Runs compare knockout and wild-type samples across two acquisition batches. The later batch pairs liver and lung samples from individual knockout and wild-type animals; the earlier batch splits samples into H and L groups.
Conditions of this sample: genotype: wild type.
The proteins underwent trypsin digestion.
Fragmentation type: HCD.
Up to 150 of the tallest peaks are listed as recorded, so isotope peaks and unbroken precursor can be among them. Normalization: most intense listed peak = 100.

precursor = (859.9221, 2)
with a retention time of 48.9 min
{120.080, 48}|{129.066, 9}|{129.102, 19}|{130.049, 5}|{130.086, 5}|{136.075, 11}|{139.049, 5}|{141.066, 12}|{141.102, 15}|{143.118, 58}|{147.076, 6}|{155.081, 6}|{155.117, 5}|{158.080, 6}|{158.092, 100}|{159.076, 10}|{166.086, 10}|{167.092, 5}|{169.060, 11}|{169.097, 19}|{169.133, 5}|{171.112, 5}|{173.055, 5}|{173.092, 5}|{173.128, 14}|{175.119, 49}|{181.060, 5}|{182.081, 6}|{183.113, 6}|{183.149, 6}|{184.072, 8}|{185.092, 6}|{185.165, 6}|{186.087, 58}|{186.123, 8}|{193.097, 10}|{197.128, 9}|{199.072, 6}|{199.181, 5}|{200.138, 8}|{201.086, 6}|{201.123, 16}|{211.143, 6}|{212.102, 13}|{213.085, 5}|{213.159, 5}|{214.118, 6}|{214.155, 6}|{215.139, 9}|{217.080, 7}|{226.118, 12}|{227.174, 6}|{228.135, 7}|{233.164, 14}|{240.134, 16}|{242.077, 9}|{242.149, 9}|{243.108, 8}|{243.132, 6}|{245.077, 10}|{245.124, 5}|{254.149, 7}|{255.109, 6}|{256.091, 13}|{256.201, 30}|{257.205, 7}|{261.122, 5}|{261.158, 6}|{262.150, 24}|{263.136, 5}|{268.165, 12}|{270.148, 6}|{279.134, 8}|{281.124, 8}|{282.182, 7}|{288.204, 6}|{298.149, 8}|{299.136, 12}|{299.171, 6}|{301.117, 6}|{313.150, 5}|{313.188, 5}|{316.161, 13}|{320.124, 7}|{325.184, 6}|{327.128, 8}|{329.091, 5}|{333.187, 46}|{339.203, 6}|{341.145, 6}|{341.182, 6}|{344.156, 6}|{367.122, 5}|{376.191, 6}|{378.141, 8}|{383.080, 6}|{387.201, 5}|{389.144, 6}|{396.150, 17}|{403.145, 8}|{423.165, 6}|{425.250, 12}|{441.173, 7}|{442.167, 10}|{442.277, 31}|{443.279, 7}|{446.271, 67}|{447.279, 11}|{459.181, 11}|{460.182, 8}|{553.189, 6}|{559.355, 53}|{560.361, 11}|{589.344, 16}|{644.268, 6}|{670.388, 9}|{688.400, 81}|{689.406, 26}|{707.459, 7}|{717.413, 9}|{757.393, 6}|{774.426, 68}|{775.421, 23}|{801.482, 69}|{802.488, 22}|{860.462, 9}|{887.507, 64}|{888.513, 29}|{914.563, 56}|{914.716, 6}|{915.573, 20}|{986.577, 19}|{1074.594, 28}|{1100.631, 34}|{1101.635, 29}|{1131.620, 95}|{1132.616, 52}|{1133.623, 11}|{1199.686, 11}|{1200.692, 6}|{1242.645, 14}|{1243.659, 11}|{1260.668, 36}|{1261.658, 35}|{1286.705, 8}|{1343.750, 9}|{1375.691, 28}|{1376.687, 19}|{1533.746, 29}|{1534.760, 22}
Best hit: [Carbamidomethyl]-GAGTDEGC[Carbamidomethyl]LIEILASR
Confidence: moderate, 70%
Also possible: other (very weak, 30%)
What each peak is: y1 175.119 | y2 262.150 | y3 333.187 | y4 446.271 | y5 559.355 | y6 688.400 | y7 801.482 | y8 914.563 | y9 1074.594 | y10 1131.620 | y11 1260.668 | y12 1375.691 | y14 1533.746 | b2 186.087 | b3 243.108 | b4 344.156 | b5 459.181 | y2-NH3 245.124 | y3-NH3 316.161 | y6-H2O 670.388 | y11-H2O 1242.645 | b5-H2O 441.173 | a2 158.092 | int AG 129.066 | int GT-H2O 141.066 | int GT 159.076 | int TD-H2O 199.072 | int LI-CO 199.181 | int IE-CO 215.139 | int TD 217.080 | int LI 227.174 | int IE 243.132 | int DE 245.077 | int GTDE 403.145 | int EGC[Carbamidomethyl]L 460.182 | y4+i 447.279 | y5+i 560.361 | y6+i 689.406 | y7+i 802.488 | y8+i 915.573 | y10+i 1132.616 | y10+2i 1133.623 | y11-H2O+i 1243.659 | y12+i 1376.687 | y14+i 1534.760